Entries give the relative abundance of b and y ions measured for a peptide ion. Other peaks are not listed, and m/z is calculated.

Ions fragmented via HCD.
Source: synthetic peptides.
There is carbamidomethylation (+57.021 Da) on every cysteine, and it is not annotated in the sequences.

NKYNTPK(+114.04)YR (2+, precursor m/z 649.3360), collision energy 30
175.119 80 y1
243.145 240 b2
338.182 30 y2
406.208 230 b3
520.251 50 b4
528.267 10 y7++
592.315 230 y8++
621.299 70 b5
677.373 460 y4
778.421 240 y5
892.464 659 y6
960.490 20 b7
1055.527 999 y7

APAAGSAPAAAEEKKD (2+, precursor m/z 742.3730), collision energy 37
169.097 729 b2
240.134 999 b3
262.140 210 y2
311.171 300 b4
368.193 70 b5
390.235 170 y3
455.225 140 b6
479.746 60 y9++
519.277 90 y4
526.262 110 b7
622.810 20 y13++
623.315 20 b8
648.320 70 y5
658.328 10 y14++
694.352 30 b9
706.854 70 y15++
719.357 90 y6
765.389 20 b10
790.394 80 y7
861.431 40 y8
958.484 450 y9
965.469 10 b12
1029.521 90 y10
1116.553 60 y11
1173.575 180 y12
1244.612 130 y13
1315.649 120 y14

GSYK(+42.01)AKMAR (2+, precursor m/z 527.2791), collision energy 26
145.061 70 b2
175.119 180 y1
246.156 130 y2
308.124 20 b3
373.721 310 y6++
377.197 340 y3
455.252 999 y7++
478.230 170 b4
498.768 330 y8++
505.292 460 y4
549.267 110 b5
576.329 979 y5
746.434 420 y6
808.402 70 b7
879.439 110 b8
909.497 150 y7

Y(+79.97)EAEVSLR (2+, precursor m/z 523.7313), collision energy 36
175.119 270 y1
288.203 70 y2
373.080 400 b2
375.235 490 y3
444.117 90 b3
474.303 500 y4
573.159 10 b4
603.346 380 y5
674.383 999 y6
803.426 140 y7

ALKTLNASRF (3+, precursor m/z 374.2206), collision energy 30
166.086 373 y1
185.128 212 b2
313.223 91 b3
322.187 151 y2
409.219 787 y3
414.271 262 b4
468.767 575 y8++
480.257 757 y4
525.309 151 y9++
527.355 101 b5
594.299 626 y5
707.383 474 y6
808.431 999 y7

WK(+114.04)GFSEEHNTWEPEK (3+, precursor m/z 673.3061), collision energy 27
147.113 170 y1
187.108 130 y3++
276.155 30 y2
373.208 430 y3
429.224 130 b2
486.246 20 b3
502.251 50 y4
520.743 90 y8++
558.249 80 b8++
585.265 80 y9++
615.270 70 b9++
665.794 50 b10++
688.330 40 y5
693.302 70 y11++
758.834 50 b11++
766.836 30 y12++
789.378 110 y6
795.347 999 y13++
823.355 130 b12++
849.389 30 b6
903.421 170 y7
916.416 170 y14++
936.403 30 b14++
978.432 70 b7
1040.480 60 y8
1169.522 30 y9

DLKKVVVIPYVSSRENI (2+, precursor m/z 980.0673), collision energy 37
229.118 40 b2
357.213 70 b3
485.308 140 b4
584.377 290 b5
683.445 190 b6
705.353 60 y6
782.513 100 b7
895.598 30 b8
967.484 30 y8
1064.537 999 y9
1177.621 380 y10
1276.690 340 y11
1375.758 320 y12
1474.826 180 y13

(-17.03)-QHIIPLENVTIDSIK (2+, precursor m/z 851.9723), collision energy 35
147.113 80 y1
249.098 999 b2
260.197 40 y2
347.229 30 y3
362.182 929 b3
462.256 40 y4
475.266 90 b4
575.340 40 y5
614.843 20 y11++
676.388 90 y6
775.456 20 y7
889.499 40 y8
1018.542 40 y9
1131.626 30 y10
1228.678 460 y11
1341.762 40 y12

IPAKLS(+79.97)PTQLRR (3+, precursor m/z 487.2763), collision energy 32
175.119 326 y1
211.144 130 b2
282.181 22 b3
286.685 87 y4++
385.735 999 y6++
410.276 130 b4
444.304 22 y3
469.234 65 y7++
525.776 22 y8++
572.363 304 y4
589.824 282 y9++
673.410 109 y5
673.869 434 y11++
770.463 152 y6

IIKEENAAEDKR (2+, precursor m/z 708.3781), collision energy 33
175.119 170 y1
227.175 90 b2
303.214 719 y2
418.241 50 y3
484.313 120 b4
547.283 40 y4
595.294 999 y10++
613.356 50 b5
618.321 100 y5
651.836 230 y11++
689.358 110 y6
727.398 30 b6
803.401 180 y7
932.443 260 y8
1061.486 519 y9
1113.542 110 b10
1189.581 370 y10
1241.637 30 b11